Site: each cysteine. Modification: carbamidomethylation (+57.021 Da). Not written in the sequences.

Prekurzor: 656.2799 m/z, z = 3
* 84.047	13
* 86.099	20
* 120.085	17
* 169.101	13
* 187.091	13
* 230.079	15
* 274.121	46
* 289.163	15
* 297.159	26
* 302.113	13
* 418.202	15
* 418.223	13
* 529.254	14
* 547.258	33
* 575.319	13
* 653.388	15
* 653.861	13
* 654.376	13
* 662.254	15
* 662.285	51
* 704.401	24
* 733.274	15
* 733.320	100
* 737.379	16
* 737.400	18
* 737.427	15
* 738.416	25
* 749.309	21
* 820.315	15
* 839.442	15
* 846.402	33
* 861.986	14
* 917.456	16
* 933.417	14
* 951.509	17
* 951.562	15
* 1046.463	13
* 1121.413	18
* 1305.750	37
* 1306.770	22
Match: DWPAQYCEALADEENR - 0.99
Modified residues: only the fixed ones
Theoretical neutral mass: 1965.8163 Da
Mass error: +0.8 ppm
Bond coverage: 9 of 15
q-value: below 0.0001
Source protein: Non-structural maintenance of chromosomes element 3 homolog (NSMCE3, Q96MG7)
Taxon: Homo sapiens
Interpreted peaks:
* 84.047	13 = ?
* 86.099	20 = Imm-L/I
* 120.085	17 = ?
* 169.101	13 = ?
* 187.091	13 = ?
* 230.079	15 = ?
* 274.121	46 = a2
* 289.163	15 = y2
* 297.159	26 = int PAQ
* 302.113	13 = b2
* 418.202	15 = y3
* 418.223	13 = ?
* 529.254	14 = ?
* 547.258	33 = y4
* 575.319	13 = ?
* 653.388	15 = ?
* 653.861	13 = ?
* 654.376	13 = ?
* 662.254	15 = ?
* 662.285	51 = y5
* 704.401	24 = ?
* 733.274	15 = ?
* 733.320	100 = y6
* 737.379	16 = ?
* 737.400	18 = ?
* 737.427	15 = ?
* 738.416	25 = ?
* 749.309	21 = y12++
* 820.315	15 = ?
* 839.442	15 = ?
* 846.402	33 = y7
* 861.986	14 = ?
* 917.456	16 = ?
* 933.417	14 = ?
* 951.509	17 = ?
* 951.562	15 = ?
* 1046.463	13 = y9
* 1121.413	18 = ?
* 1305.750	37 = ?
* 1306.770	22 = ?

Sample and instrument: This one is from Homo sapiens. Experimental condition: strain: 585A1 induced pluripotent stem cell line; material: cells. The digestion used trypsin. Instrument: TripleTOF 5600.